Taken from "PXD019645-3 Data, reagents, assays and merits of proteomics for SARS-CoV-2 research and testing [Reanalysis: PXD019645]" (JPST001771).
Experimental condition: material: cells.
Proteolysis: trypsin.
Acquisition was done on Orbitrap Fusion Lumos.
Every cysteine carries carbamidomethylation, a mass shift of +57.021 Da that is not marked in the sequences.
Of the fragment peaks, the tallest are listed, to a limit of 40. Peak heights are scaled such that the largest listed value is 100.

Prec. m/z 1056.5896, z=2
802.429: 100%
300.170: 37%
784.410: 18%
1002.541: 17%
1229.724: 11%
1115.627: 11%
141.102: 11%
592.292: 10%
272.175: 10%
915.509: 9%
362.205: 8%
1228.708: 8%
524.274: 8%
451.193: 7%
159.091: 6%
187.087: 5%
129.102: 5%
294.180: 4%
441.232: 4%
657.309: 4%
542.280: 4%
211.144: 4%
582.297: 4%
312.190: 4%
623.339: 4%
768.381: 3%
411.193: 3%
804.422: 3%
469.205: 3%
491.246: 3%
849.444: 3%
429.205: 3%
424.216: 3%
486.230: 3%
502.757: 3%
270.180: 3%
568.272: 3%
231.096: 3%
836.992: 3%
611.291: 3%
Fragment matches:
y3 +TNK: 362.205
y4 +E: 491.246
y5 +T: 592.292
y7 +PL: 802.429
y8 +I: 915.509
y9 +S: 1002.541
y10 +I: 1115.627
y11 +I: 1228.708
b2 +LW: 300.170
y1-H2O: 129.102
y7-H2O: 784.410
a2: 272.175
int IP: 211.144
int TE: 231.096
int GVI: 270.180
int PLT-H2O: 294.180
int PLT: 312.190
int PLTE: 441.232
int PLTET: 542.280
Imm-W: 159.091
Possible peptides:
* LWVGTGNGVIISIPLTETNK	90%
Formula: C96H158N24O29; Mass error: +0.9 ppm; Share of listed intensity explained: 75%; Bonds covered: 9 of 19; Measured neutral mass: 2111.165 Da